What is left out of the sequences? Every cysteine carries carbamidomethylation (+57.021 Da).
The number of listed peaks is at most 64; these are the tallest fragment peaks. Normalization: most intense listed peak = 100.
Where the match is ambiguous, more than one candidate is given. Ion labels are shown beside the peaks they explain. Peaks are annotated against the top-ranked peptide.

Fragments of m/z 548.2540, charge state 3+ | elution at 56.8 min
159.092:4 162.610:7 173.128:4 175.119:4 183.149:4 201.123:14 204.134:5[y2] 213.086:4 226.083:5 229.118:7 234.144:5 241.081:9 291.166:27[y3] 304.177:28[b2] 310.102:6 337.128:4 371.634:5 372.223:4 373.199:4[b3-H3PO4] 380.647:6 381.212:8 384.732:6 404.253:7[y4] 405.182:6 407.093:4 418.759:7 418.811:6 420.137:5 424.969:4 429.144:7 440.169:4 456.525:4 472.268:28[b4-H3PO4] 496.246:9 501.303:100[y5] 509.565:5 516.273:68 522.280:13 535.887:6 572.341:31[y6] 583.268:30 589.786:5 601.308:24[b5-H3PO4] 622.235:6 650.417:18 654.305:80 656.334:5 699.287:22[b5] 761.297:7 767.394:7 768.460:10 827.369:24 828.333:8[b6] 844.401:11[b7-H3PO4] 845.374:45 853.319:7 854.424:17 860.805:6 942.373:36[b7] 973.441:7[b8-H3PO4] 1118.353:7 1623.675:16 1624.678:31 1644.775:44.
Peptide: RFS[+79.9663]VEENEAPLSGK
ID confidence: 99%
Mods: phosphorylation on S3
Calculated monoisotopic mass: 1641.7400 Da
Precursor mass error: +0.1 ppm
Explained intensity: 35%
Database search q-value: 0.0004
Protein match: Band 4.1-like protein 4B (epb41l4b, A0A6P6R4I7)
Residues: 475-488
Neutral mass: 1641.740 Da
Residues whose order the peaks leave open: R1-F2, S3-E5, G13-K14

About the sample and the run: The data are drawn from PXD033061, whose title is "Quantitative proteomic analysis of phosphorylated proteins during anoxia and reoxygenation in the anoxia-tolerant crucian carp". The sample derives from Carassius carassius. Recorded for this sample: material: brain; extract: phosphopeptides (TiO2 enrichment). Proteins were subjected to digestion with trypsin. Spectra were acquired on Q Exactive.